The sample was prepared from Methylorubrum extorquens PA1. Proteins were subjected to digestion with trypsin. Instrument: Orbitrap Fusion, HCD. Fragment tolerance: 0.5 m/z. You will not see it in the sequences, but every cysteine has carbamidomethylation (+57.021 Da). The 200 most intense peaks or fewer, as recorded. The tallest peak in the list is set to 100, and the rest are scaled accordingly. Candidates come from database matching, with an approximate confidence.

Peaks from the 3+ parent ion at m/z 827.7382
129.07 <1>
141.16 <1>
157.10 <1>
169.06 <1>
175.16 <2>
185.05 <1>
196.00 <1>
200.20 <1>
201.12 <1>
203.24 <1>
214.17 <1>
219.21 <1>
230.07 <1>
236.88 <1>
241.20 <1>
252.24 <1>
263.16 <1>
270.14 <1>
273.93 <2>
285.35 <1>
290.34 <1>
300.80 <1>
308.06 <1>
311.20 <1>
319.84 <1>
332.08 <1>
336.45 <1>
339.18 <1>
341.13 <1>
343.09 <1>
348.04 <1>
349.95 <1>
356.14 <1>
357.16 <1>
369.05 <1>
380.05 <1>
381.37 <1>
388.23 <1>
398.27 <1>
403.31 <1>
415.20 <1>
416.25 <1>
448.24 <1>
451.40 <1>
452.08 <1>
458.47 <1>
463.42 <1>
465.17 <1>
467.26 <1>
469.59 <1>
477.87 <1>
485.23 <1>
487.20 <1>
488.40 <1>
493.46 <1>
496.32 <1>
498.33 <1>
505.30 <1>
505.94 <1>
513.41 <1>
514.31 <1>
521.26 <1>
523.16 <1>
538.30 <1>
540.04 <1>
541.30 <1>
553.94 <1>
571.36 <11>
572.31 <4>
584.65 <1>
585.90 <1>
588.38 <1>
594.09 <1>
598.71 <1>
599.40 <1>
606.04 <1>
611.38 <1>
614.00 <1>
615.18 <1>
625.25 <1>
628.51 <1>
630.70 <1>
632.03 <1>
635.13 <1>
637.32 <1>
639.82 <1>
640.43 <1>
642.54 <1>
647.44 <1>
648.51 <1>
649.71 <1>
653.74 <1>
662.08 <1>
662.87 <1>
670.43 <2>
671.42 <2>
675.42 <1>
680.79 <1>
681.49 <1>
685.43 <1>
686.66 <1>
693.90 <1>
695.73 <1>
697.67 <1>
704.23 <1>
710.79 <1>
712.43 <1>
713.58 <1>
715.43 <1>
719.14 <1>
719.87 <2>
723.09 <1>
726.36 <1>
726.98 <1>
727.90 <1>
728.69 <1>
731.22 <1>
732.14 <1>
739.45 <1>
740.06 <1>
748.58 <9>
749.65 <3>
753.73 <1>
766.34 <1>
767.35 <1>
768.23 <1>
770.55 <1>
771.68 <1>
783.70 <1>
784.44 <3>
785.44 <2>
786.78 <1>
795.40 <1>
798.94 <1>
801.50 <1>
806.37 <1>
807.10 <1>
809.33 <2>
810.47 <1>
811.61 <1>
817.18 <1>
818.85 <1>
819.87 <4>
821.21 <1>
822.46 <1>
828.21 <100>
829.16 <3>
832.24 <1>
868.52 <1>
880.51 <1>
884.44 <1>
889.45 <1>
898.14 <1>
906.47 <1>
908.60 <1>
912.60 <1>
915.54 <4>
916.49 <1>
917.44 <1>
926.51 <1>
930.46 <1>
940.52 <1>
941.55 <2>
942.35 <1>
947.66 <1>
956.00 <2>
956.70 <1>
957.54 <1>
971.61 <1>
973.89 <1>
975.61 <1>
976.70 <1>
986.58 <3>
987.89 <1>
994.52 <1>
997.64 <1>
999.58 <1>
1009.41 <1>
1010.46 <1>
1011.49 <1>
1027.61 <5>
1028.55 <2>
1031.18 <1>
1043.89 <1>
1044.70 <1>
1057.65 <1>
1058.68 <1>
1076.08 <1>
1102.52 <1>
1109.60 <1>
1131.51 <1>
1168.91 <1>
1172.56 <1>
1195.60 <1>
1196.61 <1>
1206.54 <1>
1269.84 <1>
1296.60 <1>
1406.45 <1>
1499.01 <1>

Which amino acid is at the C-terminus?
Arginine, symbol R.

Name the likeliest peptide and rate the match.
HGLSQTGQMSPATQAAMNVPAEVR
Reliability: near certain

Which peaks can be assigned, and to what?
175.16  y1
403.31  y3
523.16  b5
571.36  y5
572.31  y5 isotope
598.71  b12++
639.82  b13-H2O++
670.43  y6
719.14  y14-H2O++
739.45  b15-H2O++
748.58  b15++
767.35  y7-NH3
768.23  y7-NH3 isotope
784.44  y7
785.44  y7 isotope
809.33  b8
915.54  y8
916.49  y8 isotope
940.52  b9
956.00  b19++
986.58  y9
1009.41  b10-H2O
1010.46  b10-H2O isotope
1027.61  b10
1028.55  b10 isotope
1057.65  y10
1058.68  y10 isotope
1195.60  b12
1196.61  b12 isotope
1296.60  b13